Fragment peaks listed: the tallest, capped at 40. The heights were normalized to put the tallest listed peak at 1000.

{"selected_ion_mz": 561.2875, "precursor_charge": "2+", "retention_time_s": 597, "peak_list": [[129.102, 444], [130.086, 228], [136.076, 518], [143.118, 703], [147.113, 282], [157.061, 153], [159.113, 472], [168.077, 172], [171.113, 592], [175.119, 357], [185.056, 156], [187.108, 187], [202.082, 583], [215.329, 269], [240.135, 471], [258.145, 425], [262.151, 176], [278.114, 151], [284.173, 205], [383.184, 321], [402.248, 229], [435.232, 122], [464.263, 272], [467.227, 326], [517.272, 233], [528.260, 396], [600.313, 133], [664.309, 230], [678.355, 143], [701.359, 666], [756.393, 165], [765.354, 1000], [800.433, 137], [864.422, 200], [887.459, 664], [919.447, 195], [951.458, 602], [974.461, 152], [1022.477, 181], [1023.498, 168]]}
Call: VASVTM(ox)DQVR [confident]
Modified residues: oxidation on M6
Theoretical neutral mass: 1120.5547 Da
Precursor mass error: +5.2 ppm
Share of listed intensity explained: 60%
Cleavages seen: 7 of 9
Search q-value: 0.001
Neutral mass: 1120.560 Da
Fragment matches:
143.12 a2
159.11 internal SV-CO
171.11 b2
175.12 y1
187.11 internal SV
240.14 b3-H2O
258.15 b3
383.18 y6++
402.25 y3
467.23 y8-H2O++
517.27 y4
600.31 y5-CH4SO
664.31 y5
701.36 y6-CH4SO
765.35 y6
864.42 y7
887.46 y8-CH4SO
951.46 y8

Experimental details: Proteolysis: trypsin. Which instrument and fragmentation? Q Exactive HF and HCD.